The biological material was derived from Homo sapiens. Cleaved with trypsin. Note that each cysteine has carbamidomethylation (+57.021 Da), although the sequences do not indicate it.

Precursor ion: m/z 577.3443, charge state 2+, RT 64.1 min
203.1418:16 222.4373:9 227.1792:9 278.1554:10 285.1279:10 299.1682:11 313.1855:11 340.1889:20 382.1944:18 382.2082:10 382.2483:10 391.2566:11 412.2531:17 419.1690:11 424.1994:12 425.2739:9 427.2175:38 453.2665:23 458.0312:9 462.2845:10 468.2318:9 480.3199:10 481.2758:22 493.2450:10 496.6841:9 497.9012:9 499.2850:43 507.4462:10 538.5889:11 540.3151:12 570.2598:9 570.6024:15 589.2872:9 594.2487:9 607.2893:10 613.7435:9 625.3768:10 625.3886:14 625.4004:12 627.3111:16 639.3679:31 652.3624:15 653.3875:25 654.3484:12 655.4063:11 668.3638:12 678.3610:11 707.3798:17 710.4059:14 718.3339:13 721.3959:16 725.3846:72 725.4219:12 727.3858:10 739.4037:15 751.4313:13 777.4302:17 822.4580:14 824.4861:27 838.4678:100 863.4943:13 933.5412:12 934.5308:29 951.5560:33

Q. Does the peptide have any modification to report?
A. No, there is none to report.

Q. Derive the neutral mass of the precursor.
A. 1152.674 Da, found by subtracting 1.00728 from the m/z and multiplying the difference by 2.

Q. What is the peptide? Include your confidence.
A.
  LAQVSPELLLA - 0.99

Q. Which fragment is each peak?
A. 203.1418 y_2, 313.1855 b_3, 340.1889 internal-PEL, 412.2531 b_4, 427.2175 internal-SPEL, 481.2758 b_5-H2O, 499.2850 b_5, 655.4063 y_6, 707.3798 b_7-H2O, 725.3846 b_7, 838.4678 b_8, 933.5412 b_9-H2O, 934.5308 b_9-NH3, 951.5560 b_9

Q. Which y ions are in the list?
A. y2 and y6.

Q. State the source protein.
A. Exportin-T (XPOT, O43592), residues 415 to 425.